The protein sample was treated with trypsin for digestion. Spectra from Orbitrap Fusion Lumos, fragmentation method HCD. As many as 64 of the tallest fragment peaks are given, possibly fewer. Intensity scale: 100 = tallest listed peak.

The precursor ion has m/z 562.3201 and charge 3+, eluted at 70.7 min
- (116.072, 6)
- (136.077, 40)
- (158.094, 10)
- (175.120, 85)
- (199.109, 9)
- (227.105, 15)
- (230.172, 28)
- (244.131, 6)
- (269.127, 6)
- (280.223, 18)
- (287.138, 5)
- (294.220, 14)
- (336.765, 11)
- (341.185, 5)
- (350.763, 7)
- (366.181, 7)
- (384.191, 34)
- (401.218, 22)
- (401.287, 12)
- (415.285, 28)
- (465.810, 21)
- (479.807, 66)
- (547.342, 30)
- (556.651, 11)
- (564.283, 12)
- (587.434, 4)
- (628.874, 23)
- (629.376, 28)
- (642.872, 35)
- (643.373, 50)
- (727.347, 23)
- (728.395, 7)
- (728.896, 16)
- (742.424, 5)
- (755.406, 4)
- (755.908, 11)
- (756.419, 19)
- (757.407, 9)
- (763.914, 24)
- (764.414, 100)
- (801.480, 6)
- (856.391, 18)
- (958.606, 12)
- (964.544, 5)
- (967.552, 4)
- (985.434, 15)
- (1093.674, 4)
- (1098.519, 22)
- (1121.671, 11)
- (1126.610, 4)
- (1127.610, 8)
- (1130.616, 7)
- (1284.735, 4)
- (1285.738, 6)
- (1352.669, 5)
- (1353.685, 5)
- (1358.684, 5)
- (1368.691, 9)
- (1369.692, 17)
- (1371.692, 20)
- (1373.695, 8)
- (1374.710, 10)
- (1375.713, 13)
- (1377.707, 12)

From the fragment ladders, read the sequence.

The 3+ precursor ion, m/z 562.3201, has neutral mass 1683.938 Da.

We read the y series from the C-terminus, starting from water plus a proton (19.018):
y1 175.120: +156.102 = R
y3 401.218: +226.098 = a gap that fits E + P (order open)
y4 564.283: +163.065 = Y
y5 727.347: +163.064 = Y
y6 856.391: +129.044 = E
y7 985.434: +129.043 = E
y8 1098.519: +113.085 = L/I
The gap from the last y ion to the whole peptide (MH+) is 586.43, which corresponds to K(+229.16) with the terminal +229.16

b series read N-terminus first; origin at a proton (1.007):
b1 587.434: +586.427 = K(+229.16) with the terminal +229.16
b ion 958.606: +371.172 = a gap that this step does not resolve
b ion 1121.671: +163.065 = Y
b ion 1284.735: +163.064 = Y
What is left from the last b ion to MH+ less water: 382.20 = a gap that this step does not resolve

Reading, N- to C-terminus: (tmt)-K(tmt)LEEYY[gap 226.098]R (unresolved stretches are given as masses). Mass does not tell L from I, so L stands for either.

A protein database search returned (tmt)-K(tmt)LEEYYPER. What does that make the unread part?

226.098: PE, 226.095 by calculation
Calculated mass 1683.924 Da; observed 1683.938 Da.

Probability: 99%
Ions assigned:
  175.120 y(1)
  479.807 b(4)^2
  643.373 b(6)^2 13C
  136.077 imm(Y)
  642.872 b(6)^2
  384.191 y(3)-NH3
  415.285 b(3)^2
  230.172 tag ion
  727.347 y(5)
  1098.519 y(8)
  401.218 y(3)
  856.391 y(6)
  227.105 PE internal
  985.434 y(7)
  294.220 b(1)^2
  564.283 y(4)
  958.606 b(4)
  1121.671 b(5)
  158.094 y(1)-NH3
  199.109 PE-CO internal
  350.763 b(2)^2
  1285.738 b(6) 13C
  287.138 y(2)-NH3
  1093.674 a(5)
  1284.735 b(6)
  587.434 b(1)